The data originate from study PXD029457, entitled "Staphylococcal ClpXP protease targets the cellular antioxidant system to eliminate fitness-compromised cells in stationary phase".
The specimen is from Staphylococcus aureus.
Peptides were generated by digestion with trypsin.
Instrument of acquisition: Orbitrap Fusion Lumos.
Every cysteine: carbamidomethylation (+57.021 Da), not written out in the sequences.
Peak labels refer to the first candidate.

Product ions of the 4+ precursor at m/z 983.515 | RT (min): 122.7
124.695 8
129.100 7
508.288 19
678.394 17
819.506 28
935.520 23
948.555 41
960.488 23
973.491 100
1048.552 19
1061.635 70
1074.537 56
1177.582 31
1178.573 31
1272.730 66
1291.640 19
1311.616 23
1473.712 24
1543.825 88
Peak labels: 973.49 y9, 1074.54 y10 +T, 1473.71 y14, 819.51 b8, 948.56 b9 +E, 1061.64 b10 +L, 1272.73 b12 +PN, 129.10 y1-H2O
Possible peptides: {"VLSHILGVELPNPSM[Oxidation]IDESVVIVGNDLTPSDTAQLNK": "60%"}
Likely co-fragmented peptide: DADTVTVDGVHAELAANIGTPNDLPGVIENGAQGIGLYR, charge 4, m/z 984.00; its peaks: 508.29 y4, 678.39 y6, 1048.55 y10, 1543.83 y15